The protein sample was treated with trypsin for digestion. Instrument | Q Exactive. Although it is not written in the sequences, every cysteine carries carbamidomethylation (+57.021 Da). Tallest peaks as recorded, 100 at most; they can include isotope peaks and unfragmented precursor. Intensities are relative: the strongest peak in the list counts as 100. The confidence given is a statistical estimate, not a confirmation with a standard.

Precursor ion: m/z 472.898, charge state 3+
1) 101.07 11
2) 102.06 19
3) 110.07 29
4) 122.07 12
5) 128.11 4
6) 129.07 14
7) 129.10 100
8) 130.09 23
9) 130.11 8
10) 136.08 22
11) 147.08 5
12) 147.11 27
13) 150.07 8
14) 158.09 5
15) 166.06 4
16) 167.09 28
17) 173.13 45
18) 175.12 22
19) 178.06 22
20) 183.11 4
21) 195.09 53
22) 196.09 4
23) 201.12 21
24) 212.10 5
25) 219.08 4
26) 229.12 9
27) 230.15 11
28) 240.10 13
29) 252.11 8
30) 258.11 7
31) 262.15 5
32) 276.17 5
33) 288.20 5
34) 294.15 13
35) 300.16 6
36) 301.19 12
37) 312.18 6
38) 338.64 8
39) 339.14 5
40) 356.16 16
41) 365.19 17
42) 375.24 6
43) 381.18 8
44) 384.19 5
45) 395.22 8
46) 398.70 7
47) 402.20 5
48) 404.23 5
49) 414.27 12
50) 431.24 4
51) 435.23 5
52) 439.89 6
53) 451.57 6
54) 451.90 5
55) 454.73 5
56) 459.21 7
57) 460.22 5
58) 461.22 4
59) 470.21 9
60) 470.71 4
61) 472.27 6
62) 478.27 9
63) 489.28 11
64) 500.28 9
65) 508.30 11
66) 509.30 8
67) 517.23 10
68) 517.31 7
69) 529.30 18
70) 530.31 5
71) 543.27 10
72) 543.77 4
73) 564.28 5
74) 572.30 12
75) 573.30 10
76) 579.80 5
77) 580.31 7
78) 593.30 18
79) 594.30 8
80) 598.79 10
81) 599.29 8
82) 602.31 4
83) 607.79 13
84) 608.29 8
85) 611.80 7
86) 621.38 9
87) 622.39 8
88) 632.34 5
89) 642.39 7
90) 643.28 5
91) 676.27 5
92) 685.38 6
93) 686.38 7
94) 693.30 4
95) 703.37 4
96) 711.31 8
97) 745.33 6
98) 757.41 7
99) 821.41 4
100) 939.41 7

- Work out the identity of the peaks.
  m/z 129.10: y1-H2O
m/z 195.09: b2
m/z 110.07: immonium H
m/z 167.09: a2
m/z 147.11: y1
m/z 130.09: y1-NH3
m/z 102.06: immonium E
m/z 529.30: y5-CH4SO
m/z 593.30: y5
m/z 365.19: y3
m/z 356.16: b7++
m/z 294.15: y2
m/z 301.19: y3-CH4SO
m/z 414.27: y4-CH4SO
m/z 230.15: y2-CH4SO
m/z 478.27: y4
m/z 470.21: b9++
m/z 130.11: y1-H2O iso1
m/z 594.30: y5 iso1
m/z 252.11: b3
m/z 711.31: b7
m/z 757.41: y7-CH4SO
m/z 939.41: b9
m/z 611.80: y11++
m/z 580.31: y11-CH4SO++ iso1
m/z 642.39: y6-CH4SO
m/z 300.16: int. DIA
m/z 451.57: precursor-CH4SO+++
m/z 451.90: precursor-CH4SO+++ iso1
m/z 530.31: y5-CH4SO iso1
m/z 402.20: y7-H2O++
m/z 579.80: y11-CH4SO++
m/z 470.71: b9++ iso1
m/z 693.30: b7-H2O
m/z 196.09: b2 iso1
m/z 821.41: y7

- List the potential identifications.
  {"GHGSKEDIDIAM[Oxidation]K": "99%"}